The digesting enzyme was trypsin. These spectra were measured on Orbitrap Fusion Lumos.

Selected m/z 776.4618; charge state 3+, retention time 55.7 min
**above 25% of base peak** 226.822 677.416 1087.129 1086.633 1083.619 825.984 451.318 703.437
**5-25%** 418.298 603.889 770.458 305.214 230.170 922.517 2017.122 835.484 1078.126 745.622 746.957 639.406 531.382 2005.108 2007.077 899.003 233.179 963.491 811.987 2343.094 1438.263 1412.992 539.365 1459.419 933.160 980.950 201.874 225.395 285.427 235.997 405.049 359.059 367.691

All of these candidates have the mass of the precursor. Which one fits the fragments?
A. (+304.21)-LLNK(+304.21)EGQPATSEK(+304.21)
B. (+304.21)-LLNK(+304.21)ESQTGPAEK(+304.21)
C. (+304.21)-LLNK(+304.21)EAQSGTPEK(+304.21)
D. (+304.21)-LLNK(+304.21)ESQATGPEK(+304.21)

Candidate C. b and y ions with a match: 6 for A, 6 for B, 13 for C and 10 for D.

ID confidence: 99%
Fragment ions: tag ion = 305.214; b1+ = 418.298; y1+ = 451.318; b2+ = 531.382; b4++ = 539.365; b5++ = 603.889; b6++ = 639.406; y3+ = 677.416; b7++ = 703.437; b8++ = 746.957; precursor-H2O+++ = 770.458; b10++ = 825.984; y5+ = 835.484; y11++ = 899.003; y6+ = 922.517